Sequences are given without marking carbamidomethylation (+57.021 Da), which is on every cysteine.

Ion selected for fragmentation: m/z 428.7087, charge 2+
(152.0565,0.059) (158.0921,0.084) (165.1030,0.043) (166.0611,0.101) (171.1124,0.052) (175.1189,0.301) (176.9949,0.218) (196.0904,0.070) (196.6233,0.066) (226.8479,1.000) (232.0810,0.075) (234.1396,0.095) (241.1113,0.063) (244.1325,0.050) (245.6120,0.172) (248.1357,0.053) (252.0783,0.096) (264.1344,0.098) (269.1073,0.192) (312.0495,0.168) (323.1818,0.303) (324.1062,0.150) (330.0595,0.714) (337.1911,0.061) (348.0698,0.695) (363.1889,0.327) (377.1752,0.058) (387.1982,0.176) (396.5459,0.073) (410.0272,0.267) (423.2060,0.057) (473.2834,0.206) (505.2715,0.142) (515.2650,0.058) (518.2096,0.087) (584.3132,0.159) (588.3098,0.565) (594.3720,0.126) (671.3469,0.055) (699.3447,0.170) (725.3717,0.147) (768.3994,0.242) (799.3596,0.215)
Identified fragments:
| m/z | ion |
|---|---|
| 158.0921 | y1-17 |
| 175.1189 | y1 |
| 241.1113 | a2 |
| 269.1073 | b2 |
| 363.1889 | y6^2+ |
| 473.2834 | y4 |
| 588.3098 | y5 |
| 725.3717 | y6 |
Proposed peptide: MHDANIR 98%
Mods: none
Precursor mass error: +0.8 ppm
Intensity explained: 23%
Cleavages seen: 4 of 6
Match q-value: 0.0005
Precursor neutral mass: 855.403 Da
Residues the ladder does not order: A4-I6

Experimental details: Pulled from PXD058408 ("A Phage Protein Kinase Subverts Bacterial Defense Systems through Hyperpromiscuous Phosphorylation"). The analysed material came from Escherichia coli. The study asks how the T7 phage kinase (T7K, gene 0.7) counteracts bacterial defences, using phosphoproteomics of E. coli infected with wild-type T7 and kinase mutants, other phages, or carrying defence systems. The design includes uninfected controls, kinase knockout and catalytic-dead T7 mutants, time courses, and three biological replicates per infection state. Recorded for this sample: material: cells. Proteins were proteolysed with trypsin. Method used for fragmentation: HCD.